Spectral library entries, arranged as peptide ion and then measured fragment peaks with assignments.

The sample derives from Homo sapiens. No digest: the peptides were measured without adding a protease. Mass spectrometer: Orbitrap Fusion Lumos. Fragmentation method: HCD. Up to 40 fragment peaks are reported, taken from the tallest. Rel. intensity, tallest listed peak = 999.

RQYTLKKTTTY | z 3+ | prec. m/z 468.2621
129.102 = 726
136.076 = 991 <imm(Y)>
165.055 = 490
182.081 = 999 <y1>
226.119 = 147
283.128 = 261 <y2>
285.167 = 202 <b2>
392.568 = 166
395.897 = 206
396.231 = 223
398.572 = 297
445.746 = 147
448.229 = 372 <b3>
450.739 = 202
452.926 = 216
459.744 = 658
462.258 = 162 <precursor-H2O³⁺>
492.293 = 146
501.299 = 173 <b8-H2O²⁺>
510.304 = 173 <b8²⁺>
531.268 = 181 <b4-H2O>
542.817 = 166
549.278 = 499 <b4>
551.824 = 166 <b9-H2O²⁺>
560.828 = 265 <b9²⁺>
582.300 = 250
589.341 = 144
593.341 = 211
599.326 = 214
602.346 = 337 <b10-H2O²⁺>
611.351 = 536 <b10²⁺>
613.320 = 174 <y5>
620.357 = 177
634.368 = 196 <a5>
662.363 = 429 <b5>
679.385 = 179
710.397 = 152
741.415 = 279 <y6>
790.458 = 405 <b6>
821.426 = 382
How sure: almost certain, 99%